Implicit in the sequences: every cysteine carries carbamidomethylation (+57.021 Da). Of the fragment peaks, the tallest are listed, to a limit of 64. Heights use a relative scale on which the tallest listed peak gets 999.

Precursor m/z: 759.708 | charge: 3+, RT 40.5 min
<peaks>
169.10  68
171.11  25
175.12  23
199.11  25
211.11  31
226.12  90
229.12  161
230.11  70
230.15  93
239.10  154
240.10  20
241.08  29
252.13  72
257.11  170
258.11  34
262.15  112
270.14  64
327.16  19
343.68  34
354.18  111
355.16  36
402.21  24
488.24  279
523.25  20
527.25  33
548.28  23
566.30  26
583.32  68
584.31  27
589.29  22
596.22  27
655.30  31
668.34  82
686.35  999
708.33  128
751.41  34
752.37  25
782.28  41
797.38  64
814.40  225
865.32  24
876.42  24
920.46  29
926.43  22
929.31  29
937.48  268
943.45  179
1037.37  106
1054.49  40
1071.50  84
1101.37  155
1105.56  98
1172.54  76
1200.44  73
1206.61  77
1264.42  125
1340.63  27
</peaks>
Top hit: TKPQQPAGEPATQEQPTPESR
Estimated confidence: very strong, 99%
Not ruled out: none close
Modifications: none | Elemental formula: C95H153N29O36 | Share of listed intensity explained: 72% | Cleavages seen: 13 of 20 | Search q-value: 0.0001 | Taxon: Mus musculus | Measured neutral mass: 2276.102 Da
Fragment matches:
<peaks>
169.10  68 [int PA]
171.11  25 [int PT-CO]
175.12  23 [y1]
199.11  25 [int PT]
211.11  31 [unknown]
226.12  90 [int PQ]
229.12  161 [unknown]
230.11  70 [int TQ]
230.15  93 [b2]
239.10  154 [unknown]
240.10  20 [int QE-H2O]
241.08  29 [unknown]
252.13  72 [int PAT-H2O]
257.11  170 [unknown]
258.11  34 [int QE]
262.15  112 [y2]
270.14  64 [int PAT]
327.16  19 [int QPT]
343.68  34 [y6 2+]
354.18  111 [int PQQ]
355.16  36 [int EQP]
402.21  24 [unknown]
488.24  279 [y4]
523.25  20 [unknown]
527.25  33 [y9-H2O 2+]
548.28  23 [unknown]
566.30  26 [b5-NH3]
583.32  68 [b5]
584.31  27 [unknown]
589.29  22 [y5]
596.22  27 [unknown]
655.30  31 [int PATQEQ]
668.34  82 [y6-H2O]
686.35  999 [y6]
708.33  128 [unknown]
751.41  34 [b7]
752.37  25 [unknown]
782.28  41 [unknown]
797.38  64 [y7-NH3]
814.40  225 [y7]
865.32  24 [unknown]
876.42  24 [unknown]
920.46  29 [unknown]
926.43  22 [y8-NH3]
929.31  29 [unknown]
937.48  268 [b9]
943.45  179 [y8]
1037.37  106 [unknown]
1054.49  40 [y9-NH3]
1071.50  84 [y9]
1101.37  155 [unknown]
1105.56  98 [b11]
1172.54  76 [y10]
1200.44  73 [unknown]
1206.61  77 [b12]
1264.42  125 [unknown]
1340.63  27 [y12]
</peaks>

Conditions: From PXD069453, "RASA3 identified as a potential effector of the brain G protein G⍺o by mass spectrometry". The analysed material came from Mus musculus. Sample conditions: material: whole brain lysate immunoprecipitate; treatment: anti-Gαo IP, GTPγS; dose: 100 µM nucleotide; extract: gel plug in-gel tryptic digest. Proteins were proteolysed with trypsin. Source instrument: Q Exactive Plus.